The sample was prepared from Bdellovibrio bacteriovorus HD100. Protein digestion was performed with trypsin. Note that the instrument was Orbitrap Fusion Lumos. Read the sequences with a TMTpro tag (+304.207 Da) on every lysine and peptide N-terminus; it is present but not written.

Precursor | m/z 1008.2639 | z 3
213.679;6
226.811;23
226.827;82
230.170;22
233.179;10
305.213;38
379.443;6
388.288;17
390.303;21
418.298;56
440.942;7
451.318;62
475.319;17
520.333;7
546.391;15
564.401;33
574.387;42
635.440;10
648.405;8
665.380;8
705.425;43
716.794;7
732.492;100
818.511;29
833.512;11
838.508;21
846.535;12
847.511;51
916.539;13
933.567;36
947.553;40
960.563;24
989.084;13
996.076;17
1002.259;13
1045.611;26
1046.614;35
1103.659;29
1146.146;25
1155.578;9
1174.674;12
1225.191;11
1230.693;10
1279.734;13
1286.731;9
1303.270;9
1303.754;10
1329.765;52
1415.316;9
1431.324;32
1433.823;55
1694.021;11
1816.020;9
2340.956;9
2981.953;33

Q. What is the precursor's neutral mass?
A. Evaluating 3 × (m/z − 1.00728) gives 3021.770 Da.

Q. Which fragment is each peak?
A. 451.318: y1; 564.401: y2; 635.440: y3; 732.492: y4; 846.535: y5; 933.567: y6; 1329.765: y10; 989.084: y14^2+; 1225.191: y18^2+; 418.298: b1; 475.319: b2; 574.387: b3; 705.425: b4; 818.511: b5; 947.553: b6; 1046.614: b7; 1174.674: b9; 1694.021: b11; 847.511: b11^2+; 960.563: b13^2+; 996.076: b14^2+; 1045.611: b15^2+; 1146.146: b17^2+; 1286.731: b20^2+; 916.539: y6-17; 838.508: b11-18^2+; 390.303: a1; 546.391: a3; 1002.259: parent-18^3+; 305.213: cleaved tag

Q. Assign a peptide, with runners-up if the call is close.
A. IGVMIEVGASKPEAVSNPALK
Assignment confidence: 99%

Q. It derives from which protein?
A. Elongation factor Ts (tsf, P61331), residues 162 to 182.

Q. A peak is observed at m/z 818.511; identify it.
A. What appears at m/z 818.511 is b5, namely the first 5 residues (IGVMI), charge 1+.

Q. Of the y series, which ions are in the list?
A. y1, y2, y3, y4, y5, y6, y10, y14 and y18.